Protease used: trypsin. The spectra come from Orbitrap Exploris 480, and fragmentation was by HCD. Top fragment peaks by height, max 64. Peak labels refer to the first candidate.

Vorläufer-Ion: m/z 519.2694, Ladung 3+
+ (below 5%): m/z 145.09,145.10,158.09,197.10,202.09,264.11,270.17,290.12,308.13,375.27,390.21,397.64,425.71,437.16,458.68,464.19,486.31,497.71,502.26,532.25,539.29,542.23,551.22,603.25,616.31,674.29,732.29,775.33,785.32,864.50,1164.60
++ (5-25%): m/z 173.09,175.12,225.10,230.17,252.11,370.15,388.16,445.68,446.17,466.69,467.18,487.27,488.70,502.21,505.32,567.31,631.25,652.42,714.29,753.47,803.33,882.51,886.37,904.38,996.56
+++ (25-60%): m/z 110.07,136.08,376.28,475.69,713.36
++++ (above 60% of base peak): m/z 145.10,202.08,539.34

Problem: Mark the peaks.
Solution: y(1)+ 376.28, y(2)+ 539.34, y(2)++ 270.17, y(3)+ 652.42, y(4)+ 753.47, y(5)+ 882.51, y(6)+ 996.56, y(7)++ 567.31, b(2)+ 173.09, b(6)+ 674.29, b(7)+ 803.33, b(8)+ 904.38, y(5)-H2O+ 864.50, b(5)-H2O+ 542.23, b(7)-H2O+ 785.32, b(8)-H2O+ 886.37, a(2)+ 145.10, a(7)+ 775.33, int SH-CO 197.10, int SH 225.10, int HN 252.11, int YSH-H2O 370.15, int YSH 388.16, int YSHN 502.21, Imm-H 110.07, Imm-Y 136.08, intact tag 230.17

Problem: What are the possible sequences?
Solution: TAYSHNETIYK[+229.1629]
Probability correct: 99%

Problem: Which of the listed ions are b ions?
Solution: b2, b6, b7 and b8.

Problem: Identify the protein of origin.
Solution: Vgr family protein (EU348_04380, A0A411DJ85, Chryseobacterium indologenes), residues 279 to 289.

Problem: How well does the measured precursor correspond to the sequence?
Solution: The error is -1.1 ppm, given a calculated m/z of 519.2700.